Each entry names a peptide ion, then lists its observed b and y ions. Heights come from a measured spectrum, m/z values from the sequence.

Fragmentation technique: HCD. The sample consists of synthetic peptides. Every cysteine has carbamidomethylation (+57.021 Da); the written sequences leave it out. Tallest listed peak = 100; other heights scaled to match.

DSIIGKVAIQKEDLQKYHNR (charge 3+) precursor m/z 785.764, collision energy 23
316.150,2 <b3> / 589.284,1 <y4> /
786.418,100 <y12^2> / 821.937,2 <y13^2> /
871.471,3 <y14^2> / 935.518,1 <y15^2> /
964.029,6 <y16^2> / 1020.571,2 <y17^2>

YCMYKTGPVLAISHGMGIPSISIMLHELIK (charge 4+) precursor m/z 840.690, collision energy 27
147.113,32 <y1> / 260.197,16 <y2> /
324.101,32 <b2> / 442.257,11 <y7^2> /
455.142,16 <b3> / 498.799,16 <y8^2> /
542.315,26 <y9^2> / 607.291,16 <b10^2> /
639.382,37 <y5> / 690.900,32 <y12^2> /
752.466,32 <y6> / 788.723,11 <b22^3> /
811.397,16 <b14^2> / 869.983,16 <y16^2> /
883.507,63 <y7> / 933.939,26 <b17^2> /
938.513,26 <y17^2> / 969.206,11 <y27^3> /
982.029,21 <y18^2> / 990.481,100 <b18^2> /
996.493,37 <b27^3> / 996.591,32 <y8> /
1012.886,16 <y28^3> / 1034.188,26 <b28^3> /
1082.523,32 <b20^2> / 1083.623,42 <y9> /
1139.065,21 <b21^2> / 1304.643,16 <b24^2>

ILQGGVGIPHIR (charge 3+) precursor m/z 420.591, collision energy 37
175.119,18 <y1> / 213.135,6 <y3^2> /
227.175,5 <b2> / 261.661,21 <y4^2> /
288.203,10 <y2> / 425.262,15 <y3> /
522.315,100 <y4> / 635.399,4 <y5> /
692.420,31 <y6> / 791.489,3 <y7> /
848.510,6 <y8> / 905.532,12 <y9>

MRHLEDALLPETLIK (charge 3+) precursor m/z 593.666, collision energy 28
147.113,3 <y1> / 260.197,2 <y2> /
269.650,1 <b4^2> / 334.171,6 <b5^2> /
350.716,29 <y6^2> / 373.281,2 <y3> /
391.684,27 <b6^2> / 407.258,6 <y7^2> /
425.208,4 <b3> / 427.203,72 <b7^2> /
474.329,6 <y4> / 483.745,40 <b8^2> /
538.292,3 <b4> / 540.287,13 <b9^2> /
603.371,3 <y5> / 667.334,1 <b5> /
700.424,100 <y6> / 782.361,6 <b6> /
813.508,20 <y7> / 853.398,28 <b7> /
926.592,6 <y8> / 966.483,35 <b8> /
997.629,2 <y9> / 1079.567,9 <b9> /
1112.656,2 <y10>